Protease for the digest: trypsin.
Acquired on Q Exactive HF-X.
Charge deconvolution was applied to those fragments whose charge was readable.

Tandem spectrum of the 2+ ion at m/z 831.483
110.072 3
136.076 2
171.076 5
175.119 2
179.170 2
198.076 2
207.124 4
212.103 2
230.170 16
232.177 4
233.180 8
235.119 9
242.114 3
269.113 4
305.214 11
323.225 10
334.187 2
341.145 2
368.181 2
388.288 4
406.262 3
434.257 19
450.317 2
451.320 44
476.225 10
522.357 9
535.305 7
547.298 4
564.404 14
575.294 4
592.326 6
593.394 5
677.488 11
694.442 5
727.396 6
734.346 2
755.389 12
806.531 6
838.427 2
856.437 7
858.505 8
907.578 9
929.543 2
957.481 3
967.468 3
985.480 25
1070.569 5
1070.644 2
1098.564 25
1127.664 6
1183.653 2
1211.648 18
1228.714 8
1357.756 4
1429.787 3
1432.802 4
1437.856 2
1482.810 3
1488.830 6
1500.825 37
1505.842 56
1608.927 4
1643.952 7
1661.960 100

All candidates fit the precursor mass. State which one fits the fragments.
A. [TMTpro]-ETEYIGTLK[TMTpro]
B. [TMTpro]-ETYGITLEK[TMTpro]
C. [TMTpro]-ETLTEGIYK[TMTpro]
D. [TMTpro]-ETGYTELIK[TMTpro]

D = [TMTpro]-ETGYTELIK[TMTpro]. Number of matched b and y ions: 8 for A, 8 for B, 6 for C and 16 for D.

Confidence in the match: high, 99%
Peak identities: 136.076 = imm(Y) | 305.214 = whole tag | 406.262 = a1 | 434.257 = b1 | 451.320 = y1 | 535.305 = b2 | 564.404 = y2 | 592.326 = b3 | 677.488 = y3 | 727.396 = a4 | 755.389 = b4 | 806.531 = y4 | 838.427 = b5-H2O | 856.437 = b5 | 907.578 = y5 | 957.481 = a6 | 967.468 = b6-H2O | 985.480 = b6 | 1070.569 = a7 | 1070.644 = y6 | 1098.564 = b7 | 1127.664 = y7 | 1183.653 = a8 | 1211.648 = b8 | 1228.714 = y8 | 1661.960 = prec